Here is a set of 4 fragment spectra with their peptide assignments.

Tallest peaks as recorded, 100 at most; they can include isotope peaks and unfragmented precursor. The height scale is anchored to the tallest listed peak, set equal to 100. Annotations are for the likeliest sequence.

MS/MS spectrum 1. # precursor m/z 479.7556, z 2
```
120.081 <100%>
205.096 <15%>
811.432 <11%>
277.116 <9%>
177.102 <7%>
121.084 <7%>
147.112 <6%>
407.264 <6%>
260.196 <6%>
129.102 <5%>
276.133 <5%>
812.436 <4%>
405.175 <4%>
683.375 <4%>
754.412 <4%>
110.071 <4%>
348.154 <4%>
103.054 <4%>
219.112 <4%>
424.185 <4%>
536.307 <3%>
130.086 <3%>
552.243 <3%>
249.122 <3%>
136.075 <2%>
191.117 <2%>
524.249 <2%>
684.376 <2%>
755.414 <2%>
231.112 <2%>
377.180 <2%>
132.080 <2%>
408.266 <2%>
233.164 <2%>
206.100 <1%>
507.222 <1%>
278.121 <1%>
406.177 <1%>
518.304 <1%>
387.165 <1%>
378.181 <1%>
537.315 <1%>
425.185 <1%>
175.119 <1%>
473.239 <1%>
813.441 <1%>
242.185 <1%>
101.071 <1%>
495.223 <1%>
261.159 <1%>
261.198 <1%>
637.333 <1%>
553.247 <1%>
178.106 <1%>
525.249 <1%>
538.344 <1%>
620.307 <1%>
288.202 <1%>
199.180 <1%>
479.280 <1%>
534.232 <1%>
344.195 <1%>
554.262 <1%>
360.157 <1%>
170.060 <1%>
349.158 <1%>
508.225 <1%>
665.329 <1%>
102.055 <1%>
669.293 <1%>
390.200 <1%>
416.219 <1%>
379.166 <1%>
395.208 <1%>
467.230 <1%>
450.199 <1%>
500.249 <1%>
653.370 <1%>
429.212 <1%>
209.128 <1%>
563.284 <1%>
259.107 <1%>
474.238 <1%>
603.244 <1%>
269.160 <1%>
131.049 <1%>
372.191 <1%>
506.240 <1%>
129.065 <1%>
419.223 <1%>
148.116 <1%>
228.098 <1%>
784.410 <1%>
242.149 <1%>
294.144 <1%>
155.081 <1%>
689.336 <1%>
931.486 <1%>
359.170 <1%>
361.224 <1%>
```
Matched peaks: 147.112 -> y1 | 260.196 -> y2 | 407.264 -> y3 | 536.307 -> y4 | 683.375 -> y5 | 754.412 -> y6 | 811.432 -> y7 | 205.096 -> b2 | 276.133 -> b3 | 552.243 -> b5 | 129.102 -> y1-H2O | 130.086 -> y1-NH3 | 242.185 -> y2-H2O | 534.232 -> b5-H2O | 177.102 -> a2 | 524.249 -> a5 | 101.071 -> int. GA-CO | 129.065 -> int. GA | 191.117 -> int. AF-CO | 219.112 -> int. AF | 233.164 -> int. FL-CO | 249.122 -> int. FE-CO | 259.107 -> int. FE-H2O | 261.159 -> int. FL | 277.116 -> int. FE | 348.154 -> int. AFE | 372.191 -> int. EFL-H2O | 390.200 -> int. EFL | 405.175 -> int. GAFE | 406.177 -> int. FEF-H2O | 424.185 -> int. FEF | 495.223 -> int. AFEF | 102.055 -> imm(E) | 120.081 -> imm(F) | 121.084 -> imm(F) iso1 | 148.116 -> y1 iso1 | 178.106 -> a2 iso1 | 206.100 -> b2 iso1 | 261.198 -> y2 iso1 | 278.121 -> int. FE iso1 | 349.158 -> int. AFE iso1 | 408.266 -> y3 iso1 | 425.185 -> int. FEF iso1 | 525.249 -> a5 iso1 | 537.315 -> y4 iso1 | 553.247 -> b5 iso1 | 684.376 -> y5 iso1 | 755.414 -> y6 iso1 | 812.436 -> y7 iso1 | 813.441 -> y7 iso2
Best match: FGAFEFLK
Assignment confidence: 99%
Runners-up: nothing close
Formula: C49H67N9O11
Bond coverage: 7 of 7
Species: Drosophila melanogaster
Stretches of unproven order: none

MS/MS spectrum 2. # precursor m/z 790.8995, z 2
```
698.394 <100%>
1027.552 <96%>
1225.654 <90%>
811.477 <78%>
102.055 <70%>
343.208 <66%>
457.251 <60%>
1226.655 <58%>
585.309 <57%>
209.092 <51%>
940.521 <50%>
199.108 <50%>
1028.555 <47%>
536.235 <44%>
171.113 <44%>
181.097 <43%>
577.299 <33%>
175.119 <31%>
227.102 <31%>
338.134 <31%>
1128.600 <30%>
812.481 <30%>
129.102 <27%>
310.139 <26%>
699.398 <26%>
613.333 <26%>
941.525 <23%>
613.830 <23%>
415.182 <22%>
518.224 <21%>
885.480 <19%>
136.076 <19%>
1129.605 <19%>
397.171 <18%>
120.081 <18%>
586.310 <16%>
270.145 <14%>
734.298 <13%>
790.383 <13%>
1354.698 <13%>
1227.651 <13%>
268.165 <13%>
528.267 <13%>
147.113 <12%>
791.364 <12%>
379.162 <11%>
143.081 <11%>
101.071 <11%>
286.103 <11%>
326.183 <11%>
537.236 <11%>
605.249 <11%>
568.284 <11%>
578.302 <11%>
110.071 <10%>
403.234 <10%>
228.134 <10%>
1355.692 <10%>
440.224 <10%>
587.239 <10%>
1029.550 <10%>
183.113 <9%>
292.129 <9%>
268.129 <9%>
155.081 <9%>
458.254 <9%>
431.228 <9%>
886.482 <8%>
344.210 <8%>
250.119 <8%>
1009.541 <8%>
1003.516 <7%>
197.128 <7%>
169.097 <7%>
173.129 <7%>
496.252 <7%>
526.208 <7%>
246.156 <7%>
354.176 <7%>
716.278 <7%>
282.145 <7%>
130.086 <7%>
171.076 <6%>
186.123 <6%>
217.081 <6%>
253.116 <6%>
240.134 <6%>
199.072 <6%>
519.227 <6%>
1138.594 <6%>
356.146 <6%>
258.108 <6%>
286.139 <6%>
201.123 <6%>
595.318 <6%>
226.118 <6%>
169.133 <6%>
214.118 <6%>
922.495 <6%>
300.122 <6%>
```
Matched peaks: 175.119 -> y1 | 246.156 -> y2 | 343.208 -> y3 | 457.251 -> y4 | 585.309 -> y5 | 698.394 -> y6 | 811.477 -> y7 | 940.521 -> y8 | 1027.552 -> y9 | 1128.600 -> y10 | 1225.654 -> y11 | 613.333 -> y11²⁺ | 1354.698 -> y12 | 227.102 -> b2 | 356.146 -> b3 | 326.183 -> y3-NH3 | 440.224 -> y4-NH3 | 568.284 -> y5-NH3 | 1009.541 -> y9-H2O | 209.092 -> b2-H2O | 338.134 -> b3-H2O | 536.235 -> b5-H2O | 102.055 -> a1 | 199.108 -> a2 | 169.097 -> int. PA | 199.072 -> int. SE-H2O | 217.081 -> int. SE | 268.129 -> int. PTS-H2O | 286.139 -> int. PTS | 415.182 -> int. EPTS | 528.267 -> int. PTSEI | 101.071 -> imm(Q) | 344.210 -> y3 iso1 | 458.254 -> y4 iso1 | 537.236 -> b5-H2O iso1 | 586.310 -> y5 iso1 | 613.830 -> y11²⁺ iso1 | 699.398 -> y6 iso1 | 812.481 -> y7 iso1 | 941.525 -> y8 iso1 | 1028.555 -> y9 iso1 | 1029.550 -> y9 iso2 | 1129.605 -> y10 iso1 | 1226.655 -> y11 iso1 | 1227.651 -> y11 iso2 | 1355.692 -> y12 iso1
Best match: EPEPTSEILQNPAR
Assignment confidence: 99%
Runners-up: nothing close
Formula: C67H109N19O25
Bond coverage: 12 of 13
Species: Drosophila melanogaster
Stretches of unproven order: E1-P2

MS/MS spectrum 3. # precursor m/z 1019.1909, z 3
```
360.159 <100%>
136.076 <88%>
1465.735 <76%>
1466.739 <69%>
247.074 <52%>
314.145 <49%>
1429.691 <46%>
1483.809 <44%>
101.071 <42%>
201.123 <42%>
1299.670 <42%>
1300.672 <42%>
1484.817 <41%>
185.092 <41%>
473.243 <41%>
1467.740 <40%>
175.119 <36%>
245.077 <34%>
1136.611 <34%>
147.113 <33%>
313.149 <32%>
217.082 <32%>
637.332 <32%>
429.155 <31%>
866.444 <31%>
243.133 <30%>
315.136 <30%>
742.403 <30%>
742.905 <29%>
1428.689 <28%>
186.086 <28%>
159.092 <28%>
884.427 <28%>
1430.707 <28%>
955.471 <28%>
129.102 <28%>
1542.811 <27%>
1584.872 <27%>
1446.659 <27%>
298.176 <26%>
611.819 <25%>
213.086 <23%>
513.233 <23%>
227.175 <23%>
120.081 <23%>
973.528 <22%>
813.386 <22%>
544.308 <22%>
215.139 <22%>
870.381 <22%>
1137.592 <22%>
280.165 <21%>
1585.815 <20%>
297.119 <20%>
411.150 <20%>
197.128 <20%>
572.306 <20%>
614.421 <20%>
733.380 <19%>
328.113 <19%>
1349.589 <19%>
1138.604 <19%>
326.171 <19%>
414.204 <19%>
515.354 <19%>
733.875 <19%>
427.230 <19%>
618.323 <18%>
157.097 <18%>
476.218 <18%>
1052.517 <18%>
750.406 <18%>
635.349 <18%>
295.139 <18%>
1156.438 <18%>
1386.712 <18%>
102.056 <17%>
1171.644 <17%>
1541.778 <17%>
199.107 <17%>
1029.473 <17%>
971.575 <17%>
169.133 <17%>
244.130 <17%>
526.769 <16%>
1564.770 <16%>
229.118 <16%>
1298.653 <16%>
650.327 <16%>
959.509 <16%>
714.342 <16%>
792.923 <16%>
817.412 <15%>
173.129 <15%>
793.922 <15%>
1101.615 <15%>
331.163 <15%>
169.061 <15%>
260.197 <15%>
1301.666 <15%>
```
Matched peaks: 147.113 -> y1 | 260.197 -> y2 | 515.354 -> y5 | 614.421 -> y6 | 971.575 -> y9 | 1171.644 -> y11 | 1483.809 -> y14 | 742.403 -> y14²⁺ | 792.923 -> y15²⁺ | 186.086 -> b2 | 314.145 -> b3 | 427.230 -> b4 | 714.342 -> b7 | 1029.473 -> b10 | 129.102 -> y1-H2O | 169.061 -> b2-NH3 | 297.119 -> b3-NH3 | 101.071 -> imm(Q) | 102.056 -> imm(E) | 742.905 -> y14²⁺ iso1 | 1484.817 -> y14 iso1
Best match: GQQIEASSEVIETVTPSQAEEEVVAAIIK
Assignment confidence: 90%
Runners-up: nothing close
Formula: C131H219N33O50
Bond coverage: 13 of 28
Species: Drosophila melanogaster
Stretches of unproven order: G1-Q2, E5-S7, S8-V10, I11-V14, P16-Q18, A19-E20, E21-V23, A25-I27

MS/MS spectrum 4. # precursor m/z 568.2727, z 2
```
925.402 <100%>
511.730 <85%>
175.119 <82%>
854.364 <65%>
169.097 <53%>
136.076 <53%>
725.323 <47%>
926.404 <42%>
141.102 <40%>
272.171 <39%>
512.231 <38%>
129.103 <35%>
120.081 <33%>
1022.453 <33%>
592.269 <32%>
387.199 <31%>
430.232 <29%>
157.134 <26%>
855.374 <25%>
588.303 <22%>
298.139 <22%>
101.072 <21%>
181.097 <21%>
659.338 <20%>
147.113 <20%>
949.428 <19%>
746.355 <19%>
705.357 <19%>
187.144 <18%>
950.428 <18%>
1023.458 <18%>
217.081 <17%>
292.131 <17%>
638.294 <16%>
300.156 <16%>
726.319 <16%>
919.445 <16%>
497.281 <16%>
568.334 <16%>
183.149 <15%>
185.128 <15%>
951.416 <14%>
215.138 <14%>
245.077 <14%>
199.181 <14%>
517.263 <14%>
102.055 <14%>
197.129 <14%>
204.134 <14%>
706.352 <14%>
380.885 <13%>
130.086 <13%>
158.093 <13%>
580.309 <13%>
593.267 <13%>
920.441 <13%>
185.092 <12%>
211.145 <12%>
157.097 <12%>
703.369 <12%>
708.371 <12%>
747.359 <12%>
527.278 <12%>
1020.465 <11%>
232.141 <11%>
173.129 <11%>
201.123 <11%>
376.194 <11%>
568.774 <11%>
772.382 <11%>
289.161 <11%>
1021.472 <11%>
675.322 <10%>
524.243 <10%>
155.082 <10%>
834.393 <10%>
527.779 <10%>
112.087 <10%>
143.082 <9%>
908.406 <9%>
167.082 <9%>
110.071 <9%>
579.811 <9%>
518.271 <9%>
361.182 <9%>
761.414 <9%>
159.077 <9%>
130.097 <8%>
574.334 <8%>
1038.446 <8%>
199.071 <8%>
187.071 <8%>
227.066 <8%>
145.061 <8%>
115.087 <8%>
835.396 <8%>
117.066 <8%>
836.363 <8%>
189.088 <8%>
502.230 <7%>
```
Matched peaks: 175.119 -> y1 | 361.182 -> y3 | 524.243 -> y4 | 638.294 -> y5 | 725.323 -> y6 | 854.364 -> y7 | 925.402 -> y8 | 1022.453 -> y9 | 511.730 -> y9²⁺ | 211.145 -> b2 | 158.093 -> y1-NH3 | 836.363 -> y7-H2O | 183.149 -> a2 | 298.139 -> int. PAE | 102.055 -> imm(E) | 112.087 -> imm(R-NH3) | 136.076 -> imm(Y) | 512.231 -> y9²⁺ iso1 | 855.374 -> y7 iso1 | 926.404 -> y8 iso1 | 1023.458 -> y9 iso1
Best match: IPAESNYADR
Assignment confidence: 99%
Runners-up: nothing close
Formula: C48H74N14O18
Bond coverage: 8 of 9
Stretches of unproven order: A8-D9

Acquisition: Sample species: Drosophila melanogaster. The enzyme used for digestion was trypsin. The instrument in this experiment was Q Exactive; ions were fragmented by HCD.